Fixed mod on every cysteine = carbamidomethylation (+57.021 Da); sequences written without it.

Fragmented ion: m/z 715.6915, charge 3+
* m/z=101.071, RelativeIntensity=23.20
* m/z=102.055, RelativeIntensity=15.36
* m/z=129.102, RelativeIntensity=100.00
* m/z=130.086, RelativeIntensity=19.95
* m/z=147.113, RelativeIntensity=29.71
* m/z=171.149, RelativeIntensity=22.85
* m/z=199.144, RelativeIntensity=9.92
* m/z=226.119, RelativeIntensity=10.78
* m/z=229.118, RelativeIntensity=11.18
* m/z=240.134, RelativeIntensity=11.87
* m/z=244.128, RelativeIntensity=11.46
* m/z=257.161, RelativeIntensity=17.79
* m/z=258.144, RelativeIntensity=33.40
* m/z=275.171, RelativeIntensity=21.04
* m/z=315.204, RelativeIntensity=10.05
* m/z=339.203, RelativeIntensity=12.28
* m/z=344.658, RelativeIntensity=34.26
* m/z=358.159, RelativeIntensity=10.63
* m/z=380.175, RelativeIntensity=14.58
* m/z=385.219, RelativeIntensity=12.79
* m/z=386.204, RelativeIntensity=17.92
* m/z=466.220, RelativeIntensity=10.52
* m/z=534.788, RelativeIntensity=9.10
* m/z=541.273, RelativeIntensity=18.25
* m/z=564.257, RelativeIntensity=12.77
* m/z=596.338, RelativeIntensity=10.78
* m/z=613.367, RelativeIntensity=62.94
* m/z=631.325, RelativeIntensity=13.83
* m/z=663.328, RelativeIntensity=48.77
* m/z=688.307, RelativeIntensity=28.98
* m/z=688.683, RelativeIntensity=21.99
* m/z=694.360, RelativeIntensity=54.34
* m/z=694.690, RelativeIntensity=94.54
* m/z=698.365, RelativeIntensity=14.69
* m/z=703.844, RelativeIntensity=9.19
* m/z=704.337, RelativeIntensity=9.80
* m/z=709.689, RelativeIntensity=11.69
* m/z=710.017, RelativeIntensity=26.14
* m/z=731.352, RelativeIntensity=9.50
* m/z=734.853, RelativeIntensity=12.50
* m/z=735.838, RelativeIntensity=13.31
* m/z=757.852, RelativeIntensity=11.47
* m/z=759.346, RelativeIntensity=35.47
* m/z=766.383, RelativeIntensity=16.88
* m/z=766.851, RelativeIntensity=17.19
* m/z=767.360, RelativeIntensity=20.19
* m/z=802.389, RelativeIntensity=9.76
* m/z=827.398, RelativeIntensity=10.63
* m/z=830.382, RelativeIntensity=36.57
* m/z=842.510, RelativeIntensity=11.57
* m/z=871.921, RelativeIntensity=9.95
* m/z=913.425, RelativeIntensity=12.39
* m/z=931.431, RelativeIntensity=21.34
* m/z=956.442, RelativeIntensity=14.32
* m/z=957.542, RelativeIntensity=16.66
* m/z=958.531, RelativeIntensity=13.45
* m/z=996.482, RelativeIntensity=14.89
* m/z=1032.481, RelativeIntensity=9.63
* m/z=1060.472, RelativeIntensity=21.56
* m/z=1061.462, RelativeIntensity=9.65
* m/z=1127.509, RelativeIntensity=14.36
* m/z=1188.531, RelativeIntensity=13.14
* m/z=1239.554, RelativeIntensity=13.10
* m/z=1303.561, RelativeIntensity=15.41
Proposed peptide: [+27.9949]-IRDQM[+15.9949]AATEQDKTPLQQK (confidence 85%)
Mods: formylation on the N-terminus and oxidation on M5 | Mass error: -0.2 ppm | Explained intensity: 74% | Bond coverage: 12 of 17 | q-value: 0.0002 | Source protein: Sarcoplasmic/endoplasmic reticulum calcium ATPase 1 (Atp2a1, Q8R429) | Taxon: Mus musculus | Observed mass: 2144.053 Da | Order not fixed by the main ion series: I1-Q4, K12-T13, P14-L15
Fragment assignments:
| m/z | ion |
|---|---|
| 101.071 | imm. Q |
| 102.055 | imm. E |
| 129.102 | y1-H2O |
| 130.086 | y1-NH3 |
| 147.113 | y1 |
| 244.128 | int(DK) |
| 257.161 | y2-H2O |
| 258.144 | y2-NH3 |
| 275.171 | y2 |
| 339.203 | int(PLQ) |
| 344.658 | b5++ |
| 380.175 | b6++ |
| 385.219 | a3 |
| 386.204 | y3-NH3 |
| 466.220 | b8++ |
| 534.788 | y9-NH3++ |
| 541.273 | b4 |
| 596.338 | y5-NH3 |
| 613.367 | y5 |
| 688.307 | b5 |
| 694.360 | prec-CH4SO+++ |
| 694.690 | prec-CH4SO+++ isotope |
| 709.689 | prec-H2O+++ |
| 710.017 | prec-NH3+++ |
| 731.352 | a6 |
| 757.852 | b13-H2O++ |
| 759.346 | b6 |
| 766.383 | b7-CH4SO |
| 766.851 | b13++ |
| 802.389 | a7 |
| 830.382 | b7 |
| 842.510 | y7 |
| 871.921 | b15++ |
| 913.425 | b8-H2O |
| 931.431 | b8 |
| 957.542 | y8 |
| 1032.481 | a9 |
| 1060.472 | b9 |
| 1188.531 | b10 |
| 1239.554 | b11-CH4SO |
| 1303.561 | b11 |

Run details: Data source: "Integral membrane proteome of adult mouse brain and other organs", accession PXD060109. Species sampled: Mus musculus. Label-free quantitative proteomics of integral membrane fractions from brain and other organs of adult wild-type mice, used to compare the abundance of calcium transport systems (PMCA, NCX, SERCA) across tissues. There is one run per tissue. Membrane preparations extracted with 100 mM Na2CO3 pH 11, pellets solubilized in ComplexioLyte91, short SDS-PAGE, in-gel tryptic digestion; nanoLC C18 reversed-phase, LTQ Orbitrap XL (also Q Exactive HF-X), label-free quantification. The sample: genotype: wild type; material: skeletal muscle; extract: integral membrane fraction (carbonate-extracted); time: adult. The sample was digested using trypsin.